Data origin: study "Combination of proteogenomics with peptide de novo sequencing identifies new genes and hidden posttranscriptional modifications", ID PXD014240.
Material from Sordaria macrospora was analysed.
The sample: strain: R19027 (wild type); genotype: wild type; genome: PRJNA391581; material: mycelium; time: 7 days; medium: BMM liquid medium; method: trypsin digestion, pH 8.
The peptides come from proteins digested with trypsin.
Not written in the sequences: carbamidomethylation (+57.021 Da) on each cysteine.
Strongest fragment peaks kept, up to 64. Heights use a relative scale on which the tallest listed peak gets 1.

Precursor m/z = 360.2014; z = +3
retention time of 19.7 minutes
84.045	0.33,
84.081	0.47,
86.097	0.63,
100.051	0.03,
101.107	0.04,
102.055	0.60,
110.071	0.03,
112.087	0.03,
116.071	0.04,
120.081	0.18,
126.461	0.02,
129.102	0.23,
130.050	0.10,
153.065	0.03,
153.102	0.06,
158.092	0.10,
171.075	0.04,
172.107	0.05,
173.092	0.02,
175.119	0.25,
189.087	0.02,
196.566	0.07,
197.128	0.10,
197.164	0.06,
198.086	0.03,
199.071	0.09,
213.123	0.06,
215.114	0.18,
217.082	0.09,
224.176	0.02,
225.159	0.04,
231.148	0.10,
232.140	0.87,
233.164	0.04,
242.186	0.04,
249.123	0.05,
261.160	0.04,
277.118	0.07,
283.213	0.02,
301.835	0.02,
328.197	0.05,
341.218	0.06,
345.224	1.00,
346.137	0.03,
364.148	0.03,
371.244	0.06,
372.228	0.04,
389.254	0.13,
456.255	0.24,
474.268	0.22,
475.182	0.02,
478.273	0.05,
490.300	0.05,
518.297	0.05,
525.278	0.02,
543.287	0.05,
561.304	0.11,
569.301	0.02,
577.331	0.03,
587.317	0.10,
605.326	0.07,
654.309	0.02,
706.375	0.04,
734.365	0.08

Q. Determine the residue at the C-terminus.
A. Residue: arginine (R).

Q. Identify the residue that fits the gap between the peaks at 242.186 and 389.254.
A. Subtraction gives 147.068, which matches the residue mass of phenylalanine (F) (147.068).

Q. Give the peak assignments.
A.
- immonium E-H2O, 84.045
- immonium K-NH3, 84.081
- immonium L/I, 86.097
- a1, 101.107
- immonium E, 102.055
- immonium R-NH3, 112.087
- immonium F, 120.081
- y1-NH3, 158.092
- y1, 175.119
- internal ES-CO, 189.087
- internal ES-H2O, 199.071
- y2-NH3, 215.114
- internal ES, 217.082
- b2-H2O, 224.176
- b2-NH3, 225.159
- y2, 232.140
- internal IF-CO, 233.164
- b2, 242.186
- internal FE-CO, 249.123
- internal IF, 261.160
- internal FE, 277.118
- y3-NH3, 328.197
- y3, 345.224
- internal FES-H2O, 346.137
- internal FES, 364.148
- b3-H2O, 371.244
- b3-NH3, 372.228
- b3, 389.254
- y4-H2O, 456.255
- y4, 474.268
- a4, 490.300
- b4, 518.297
- y5-H2O, 543.287
- y5, 561.304
- a5, 577.331
- b5-H2O, 587.317
- b5, 605.326
- a6, 706.375
- b6, 734.365

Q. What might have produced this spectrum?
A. KIFESEIGR
How sure: 99%

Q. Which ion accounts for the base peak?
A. The peak at m/z 345.224 comes from y3, that is, the last 3 residues (IGR), charge 1+.